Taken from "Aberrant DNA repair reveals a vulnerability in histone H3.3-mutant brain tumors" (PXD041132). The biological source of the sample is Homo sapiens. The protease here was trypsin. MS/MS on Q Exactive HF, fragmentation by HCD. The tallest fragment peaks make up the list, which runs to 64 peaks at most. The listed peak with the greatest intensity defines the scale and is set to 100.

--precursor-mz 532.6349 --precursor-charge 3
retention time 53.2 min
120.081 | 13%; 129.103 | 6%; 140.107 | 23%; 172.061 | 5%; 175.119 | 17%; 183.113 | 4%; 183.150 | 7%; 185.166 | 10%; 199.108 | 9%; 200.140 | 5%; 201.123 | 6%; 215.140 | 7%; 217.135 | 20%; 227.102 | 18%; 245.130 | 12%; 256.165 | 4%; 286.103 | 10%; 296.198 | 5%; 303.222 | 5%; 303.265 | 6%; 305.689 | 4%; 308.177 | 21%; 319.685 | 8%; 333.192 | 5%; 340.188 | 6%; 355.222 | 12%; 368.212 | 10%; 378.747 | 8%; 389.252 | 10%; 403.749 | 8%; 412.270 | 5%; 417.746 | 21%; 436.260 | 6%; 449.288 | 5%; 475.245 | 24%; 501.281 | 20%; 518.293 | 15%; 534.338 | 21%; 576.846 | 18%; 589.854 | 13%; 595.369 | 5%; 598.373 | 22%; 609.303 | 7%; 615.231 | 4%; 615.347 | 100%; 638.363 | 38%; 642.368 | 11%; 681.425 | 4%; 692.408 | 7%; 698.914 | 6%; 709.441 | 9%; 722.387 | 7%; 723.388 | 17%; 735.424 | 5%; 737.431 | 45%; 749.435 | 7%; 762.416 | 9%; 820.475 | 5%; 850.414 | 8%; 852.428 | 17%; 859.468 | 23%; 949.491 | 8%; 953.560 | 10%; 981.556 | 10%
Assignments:
120.081  immonium F
175.119  y1
199.108  int(PE-CO)
215.140  int(IT)
217.135  int(PF-CO)
227.102  int(PE)
245.130  int(PF)
256.165  b2
308.177  y5++
319.685  b5++
340.188  int(PEI)
389.252  y3
412.270  b3
417.746  b7++
518.293  y4
615.347  y5
638.363  b5
709.441  a6
737.431  b6
762.416  y6
859.468  y7
953.560  a8
981.556  b8
Candidates, best first:
1. AK[+56.0262]RPEVPFPEITR - high
Precursor error: -0.2 ppm | Share of listed intensity explained: 53% | Protein match: High mobility group protein 20A (HMG20A, Q9NP66) | Organism: Homo sapiens